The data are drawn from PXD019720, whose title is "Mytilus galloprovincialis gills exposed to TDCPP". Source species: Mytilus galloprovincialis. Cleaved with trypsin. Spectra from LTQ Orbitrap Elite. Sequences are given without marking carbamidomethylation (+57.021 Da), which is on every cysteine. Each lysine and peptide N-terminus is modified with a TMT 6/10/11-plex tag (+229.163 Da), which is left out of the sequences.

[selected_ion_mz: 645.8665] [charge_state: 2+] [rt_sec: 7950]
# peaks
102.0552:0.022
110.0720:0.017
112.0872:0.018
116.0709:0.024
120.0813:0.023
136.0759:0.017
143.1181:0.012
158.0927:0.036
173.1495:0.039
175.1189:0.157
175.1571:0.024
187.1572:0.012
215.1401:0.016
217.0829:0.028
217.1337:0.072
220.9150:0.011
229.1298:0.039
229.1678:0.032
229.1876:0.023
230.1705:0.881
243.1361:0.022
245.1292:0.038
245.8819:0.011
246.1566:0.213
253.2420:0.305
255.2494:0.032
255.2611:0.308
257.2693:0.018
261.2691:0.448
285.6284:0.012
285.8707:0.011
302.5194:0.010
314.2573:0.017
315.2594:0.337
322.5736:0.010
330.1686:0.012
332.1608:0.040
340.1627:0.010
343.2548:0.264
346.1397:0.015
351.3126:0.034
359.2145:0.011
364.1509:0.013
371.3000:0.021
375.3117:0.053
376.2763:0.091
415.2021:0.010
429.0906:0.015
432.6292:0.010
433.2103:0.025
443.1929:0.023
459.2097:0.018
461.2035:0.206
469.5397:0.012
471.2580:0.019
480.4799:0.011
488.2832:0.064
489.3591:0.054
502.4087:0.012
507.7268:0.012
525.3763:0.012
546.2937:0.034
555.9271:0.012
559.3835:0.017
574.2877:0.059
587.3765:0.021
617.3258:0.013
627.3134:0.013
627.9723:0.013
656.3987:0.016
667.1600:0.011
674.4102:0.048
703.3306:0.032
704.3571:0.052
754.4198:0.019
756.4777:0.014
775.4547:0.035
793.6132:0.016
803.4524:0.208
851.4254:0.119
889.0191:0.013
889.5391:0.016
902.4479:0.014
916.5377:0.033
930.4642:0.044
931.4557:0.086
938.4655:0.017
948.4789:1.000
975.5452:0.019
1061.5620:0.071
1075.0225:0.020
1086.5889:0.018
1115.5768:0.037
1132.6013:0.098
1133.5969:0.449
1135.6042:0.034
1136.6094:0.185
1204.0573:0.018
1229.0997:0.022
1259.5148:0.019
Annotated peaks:
| m/z | ion |
|---|---|
| 175.1189 | y1 |
| 246.1566 | y2 |
| 488.2832 | y4 |
| 617.3258 | y5 |
| 704.3571 | y6 |
| 851.4254 | y7 |
| 948.4789 | y8 |
| 343.2548 | b1 |
| 587.3765 | b3 |
| 674.4102 | b4 |
| 803.4524 | b5 |
| 916.5377 | b6 |
| 158.0927 | y1-17 |
| 229.1298 | y2-17 |
| 471.2580 | y4-17 |
| 930.4642 | y8-18 |
| 931.4557 | y8-17 |
| 656.3987 | b4-18 |
| 315.2594 | a1 |
| 559.3835 | a3 |
| 775.4547 | a5 |
| 330.1686 | internal SEI |
| 332.1608 | internal PFS |
| 346.1397 | internal FSE-18 |
| 364.1509 | internal FSE |
| 459.2097 | internal SEIE |
| 461.2035 | internal PFSE |
| 574.2877 | internal PFSEI |
| 703.3306 | internal PFSEIE |
| 102.0552 | immonium E |
| 112.0872 | immonium R-17 |
| 120.0813 | immonium F |
| 230.1705 | tag ion |
Proposed peptide: IPFSEIEAR [99%]
Molecular formula: C56[13C]4H96N13[15N]O17
Protein's organism: Mytilus galloprovincialis
Precursor neutral mass: 1289.718 Da
Order taken from the database: none